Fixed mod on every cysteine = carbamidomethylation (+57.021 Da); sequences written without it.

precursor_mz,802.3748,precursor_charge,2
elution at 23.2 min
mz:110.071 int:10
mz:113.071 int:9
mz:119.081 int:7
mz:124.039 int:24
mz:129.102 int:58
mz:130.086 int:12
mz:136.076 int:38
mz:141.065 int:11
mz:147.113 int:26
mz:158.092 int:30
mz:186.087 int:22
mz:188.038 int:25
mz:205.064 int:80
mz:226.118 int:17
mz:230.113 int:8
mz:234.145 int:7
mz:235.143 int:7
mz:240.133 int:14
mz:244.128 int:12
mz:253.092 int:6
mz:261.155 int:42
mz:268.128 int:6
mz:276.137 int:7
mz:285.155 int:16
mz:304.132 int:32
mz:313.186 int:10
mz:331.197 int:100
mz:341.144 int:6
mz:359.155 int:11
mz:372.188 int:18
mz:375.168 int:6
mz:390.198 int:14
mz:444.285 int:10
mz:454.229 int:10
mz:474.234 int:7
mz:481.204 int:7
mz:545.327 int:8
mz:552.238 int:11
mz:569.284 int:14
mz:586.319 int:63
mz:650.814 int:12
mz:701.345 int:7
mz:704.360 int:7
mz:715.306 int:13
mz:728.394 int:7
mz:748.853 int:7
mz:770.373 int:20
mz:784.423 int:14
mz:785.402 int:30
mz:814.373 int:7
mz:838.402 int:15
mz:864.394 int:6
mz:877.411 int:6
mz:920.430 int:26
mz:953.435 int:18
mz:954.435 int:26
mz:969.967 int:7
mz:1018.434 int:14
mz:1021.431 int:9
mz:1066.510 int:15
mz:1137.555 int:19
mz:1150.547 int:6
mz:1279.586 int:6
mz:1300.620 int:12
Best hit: GM[Oxidation]VYALDHDPVENK
Estimated confidence: confident, 99%
PTMs: oxidation on M2
Calculated mass: 1602.7348 Da
Explained intensity: 57%
Bond coverage: 11 of 13
From protein: Pro-epidermal growth factor (EGF, P01133)
Protein's organism: Homo sapiens
Measured neutral mass: 1602.735 Da
Peak annotations: 110.071 [immonium H], 129.102 [y1-H2O], 130.086 [y1-NH3], 136.076 [immonium Y], 141.065 [b2-CH4SO], 147.113 [y1], 205.064 [b2], 240.133 [b3-CH4SO], 244.128 [y2-NH3], 253.092 [int. DH], 261.155 [y2], 276.137 [a3], 304.132 [b3], 372.188 [y3-H2O], 390.198 [y3], 474.234 [b5-CH4SO], 481.204 [int. LDHD], 569.284 [y10++], 586.319 [y5], 650.814 [y11++], 701.345 [y6], 770.373 [precursor-CH4SO++], 838.402 [y7], 953.435 [y8], 954.435 [b9-CH4SO], 1018.434 [b9], 1066.510 [y9], 1137.555 [y10], 1150.547 [b11-CH4SO], 1279.586 [b12-CH4SO], 1300.620 [y11]

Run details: The biological material was derived from Homo sapiens. Recorded for this sample: material: urine; clinical group: healthy; extract: protein fraction (ultrafiltration retentate, digested); fraction: fraction 6; method: LC-MS/MS, Q Exactive. Fragmentation: HCD.